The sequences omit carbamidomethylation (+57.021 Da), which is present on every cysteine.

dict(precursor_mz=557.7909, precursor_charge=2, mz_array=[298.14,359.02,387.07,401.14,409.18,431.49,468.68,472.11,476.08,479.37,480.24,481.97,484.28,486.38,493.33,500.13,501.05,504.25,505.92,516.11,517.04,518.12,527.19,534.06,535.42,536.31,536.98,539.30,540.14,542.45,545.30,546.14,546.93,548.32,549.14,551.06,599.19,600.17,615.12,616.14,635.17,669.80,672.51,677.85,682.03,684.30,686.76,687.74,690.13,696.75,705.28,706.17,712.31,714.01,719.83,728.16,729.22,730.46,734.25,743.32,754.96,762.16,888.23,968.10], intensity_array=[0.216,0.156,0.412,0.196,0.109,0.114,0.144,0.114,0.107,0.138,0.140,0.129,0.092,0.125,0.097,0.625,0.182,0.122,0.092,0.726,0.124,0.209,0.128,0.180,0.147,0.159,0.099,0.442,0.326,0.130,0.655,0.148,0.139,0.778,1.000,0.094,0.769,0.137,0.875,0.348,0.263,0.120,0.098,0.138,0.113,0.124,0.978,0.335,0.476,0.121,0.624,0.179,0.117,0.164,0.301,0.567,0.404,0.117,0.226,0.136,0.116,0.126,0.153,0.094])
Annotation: y3 at 401.14; y4 at 516.11; y5 at 615.12; y6 at 728.16; b4 at 387.07; b5 at 500.13; b6 at 599.19; a4 at 359.02; p-H2O²⁺ at 548.32; b5 iso1 at 501.05; y4 iso1 at 517.04; b6 iso1 at 600.17; y5 iso1 at 616.14
Matches:
1. DTGLLVDPER [tentative, 50%]
2. none of these [tentative, 50%]
Precursor neutral mass: 1113.567 Da

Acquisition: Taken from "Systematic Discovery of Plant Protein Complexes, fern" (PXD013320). Taxon: Ceratopteris richardii. Sample details: run type: fraction series; material: frond extract; extract: native extract, size exclusion chromatography. Enzyme: trypsin. Tandem mass spectra were obtained on Orbitrap Fusion. Fragment m/z values are accurate only to about 0.5.